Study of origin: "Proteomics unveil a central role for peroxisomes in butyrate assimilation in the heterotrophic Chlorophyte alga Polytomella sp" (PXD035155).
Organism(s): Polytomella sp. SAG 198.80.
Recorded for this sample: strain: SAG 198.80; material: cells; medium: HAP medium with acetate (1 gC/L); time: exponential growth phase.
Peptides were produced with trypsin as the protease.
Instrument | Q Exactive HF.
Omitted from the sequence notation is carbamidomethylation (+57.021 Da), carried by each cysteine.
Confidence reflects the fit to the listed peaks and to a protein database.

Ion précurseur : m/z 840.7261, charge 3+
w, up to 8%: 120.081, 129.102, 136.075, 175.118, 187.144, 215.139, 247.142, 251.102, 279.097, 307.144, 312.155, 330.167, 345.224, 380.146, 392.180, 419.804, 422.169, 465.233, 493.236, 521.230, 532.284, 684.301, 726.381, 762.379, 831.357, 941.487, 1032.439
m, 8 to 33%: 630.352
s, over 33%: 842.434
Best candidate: LTDYLYDLSEKFNSFYVDCK
Reliability: 0.90
Not ruled out: none close
Calculated monoisotopic mass: 2519.1566 Da
Mass error: -0.1 ppm
Share of listed intensity explained: 21%
Backbone bonds with an ion: 9 of 19
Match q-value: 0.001
Protein match: arginine--tRNA ligase (PPAR00522_LOCUS6574, A0A6U0UU46)
Fragment matches: imm(F) at 120.081 | y1-H2O at 129.102 | imm(Y) at 136.075 | a2 at 187.144 | b2 at 215.139 | y2 at 307.144 | b3-H2O at 312.155 | b3 at 330.167 | y3 at 422.169 | a4 at 465.233 | b4 at 493.236 | y4 at 521.230 | y5 at 684.301 | y6 at 831.357 | y8 at 1032.439